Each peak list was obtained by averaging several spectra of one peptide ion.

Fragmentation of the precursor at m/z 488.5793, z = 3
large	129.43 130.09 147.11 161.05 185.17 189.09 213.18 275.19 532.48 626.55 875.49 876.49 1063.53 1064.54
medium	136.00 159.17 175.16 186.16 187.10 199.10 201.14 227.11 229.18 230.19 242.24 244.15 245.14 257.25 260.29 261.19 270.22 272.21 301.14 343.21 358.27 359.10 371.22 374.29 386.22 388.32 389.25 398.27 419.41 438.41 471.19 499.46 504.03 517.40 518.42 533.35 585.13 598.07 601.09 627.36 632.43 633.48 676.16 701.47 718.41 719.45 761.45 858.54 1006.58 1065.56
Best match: IVGMGMNEDELKK
ID confidence: 99%
Other candidates: none close
Mods: none | Matched intensity: 59%
Labelled peaks: 130.09 is y1-NH3; 147.11 is y1; 185.17 is a2; 213.18 is b2; 242.24 is a3; 257.25 is y2-H2O; 270.22 is b3; 275.19 is y2; 343.21 is b7-H2O^2; 371.22 is y3-NH3; 388.32 is y3; 438.41 is y7^2; 504.03 is y8^2; 517.40 is y4; 518.42 is y4+i; 532.48 is y9^2; 598.07 is y10^2; 626.55 is y11^2; 632.43 is y5; 633.48 is y5+i; 676.16 is y12^2; 761.45 is y6; 875.49 is y7; 876.49 is y7+i; 1006.58 is y8; 1063.53 is y9; 1064.54 is y9+i

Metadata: The analysed material came from Zea mays. Note that fragmentation was by HCD. Fragment tolerance: 0.5 m/z.